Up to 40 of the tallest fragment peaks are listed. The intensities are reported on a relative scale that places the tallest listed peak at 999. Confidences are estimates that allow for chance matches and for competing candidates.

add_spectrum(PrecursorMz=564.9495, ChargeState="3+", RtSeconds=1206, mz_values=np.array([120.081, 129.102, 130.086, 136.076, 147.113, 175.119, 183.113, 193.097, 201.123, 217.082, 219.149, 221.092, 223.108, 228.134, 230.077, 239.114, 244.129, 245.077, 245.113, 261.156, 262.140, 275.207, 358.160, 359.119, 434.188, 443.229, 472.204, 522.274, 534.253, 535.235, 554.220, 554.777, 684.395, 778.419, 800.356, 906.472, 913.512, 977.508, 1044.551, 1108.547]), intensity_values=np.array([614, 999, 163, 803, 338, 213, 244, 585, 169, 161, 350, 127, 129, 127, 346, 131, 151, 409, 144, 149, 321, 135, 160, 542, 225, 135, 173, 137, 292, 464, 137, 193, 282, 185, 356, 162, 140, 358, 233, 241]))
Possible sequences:
  INDEIMAQAM(ox)EGVKK (99%)
Mods: oxidation on M10
Molecular formula: C70H121N19O25S2
Mass error: +2.6 ppm
Matched intensity: 31%
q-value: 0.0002
Order taken from the database: I1-N2, D3-E4, A9-V13
Fragment annotation:
y1: 147.113
y2: 275.207
y7: 778.419
y8: 906.472
y9: 977.508
y10: 1108.547
y10^2: 554.777
b2: 228.134
b4: 472.204
y1-H2O: 129.102
y1-NH3: 130.086
y9-CH4SO: 913.512
y10-CH4SO: 1044.551

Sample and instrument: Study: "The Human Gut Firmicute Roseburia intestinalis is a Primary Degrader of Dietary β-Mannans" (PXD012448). Organism of origin: Roseburia intestinalis L1-82. Sample conditions: strain: L1-82; genome: PRJNA30005; medium: YCFA with 0.5% acetylated galactoglucomannan; time: mid-exponential phase. Proteins were subjected to digestion with trypsin. Recorded with HCD fragmentation (instrument: Q Exactive).